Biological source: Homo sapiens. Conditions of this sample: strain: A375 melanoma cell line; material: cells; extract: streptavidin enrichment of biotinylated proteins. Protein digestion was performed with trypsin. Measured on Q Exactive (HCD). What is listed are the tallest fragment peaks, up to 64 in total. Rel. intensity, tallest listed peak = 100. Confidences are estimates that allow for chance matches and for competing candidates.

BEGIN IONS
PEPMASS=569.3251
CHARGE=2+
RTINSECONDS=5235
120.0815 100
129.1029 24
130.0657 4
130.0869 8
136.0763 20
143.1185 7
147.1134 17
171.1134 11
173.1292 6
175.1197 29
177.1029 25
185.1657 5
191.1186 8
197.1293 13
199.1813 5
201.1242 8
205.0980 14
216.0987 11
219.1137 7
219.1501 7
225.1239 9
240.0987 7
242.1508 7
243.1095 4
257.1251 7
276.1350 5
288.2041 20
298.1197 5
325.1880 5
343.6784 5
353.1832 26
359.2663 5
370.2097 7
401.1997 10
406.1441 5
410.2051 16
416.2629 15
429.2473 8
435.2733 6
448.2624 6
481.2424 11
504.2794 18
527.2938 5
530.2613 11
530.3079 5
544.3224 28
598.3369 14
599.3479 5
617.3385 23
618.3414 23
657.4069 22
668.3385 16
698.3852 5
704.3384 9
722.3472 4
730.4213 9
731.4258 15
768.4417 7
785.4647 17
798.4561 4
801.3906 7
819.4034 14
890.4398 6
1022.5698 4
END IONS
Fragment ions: 175.1197: y1 +R; 288.2041: y2 +L; 416.2629: y3 +Q; 544.3224: y4 +Q; 657.4069: y5 +L; 785.4647: y6 +Q; 225.1239: b2 +[Gln->pyro-Glu]-QL; 353.1832: b3 +Q; 481.2424: b4 +Q; 527.2938: y4-NH3; 768.4417: y6-NH3; 197.1293: a2; 325.1880: a3; 370.2097: int. LQQ
Possible sequences:
1. [Gln->pyro-Glu]-QLQQLQQLR - very high, 99%
Modified residues: cyclisation to pyroglutamate on the N-terminus; Calculated mass: 1136.6302 Da; Precursor error: +4.8 ppm; Matched intensity: 27%; Bonds covered: 7 of 8; Organism: Homo sapiens; Precursor neutral mass: 1136.636 Da; Order taken from the database: Q1-L2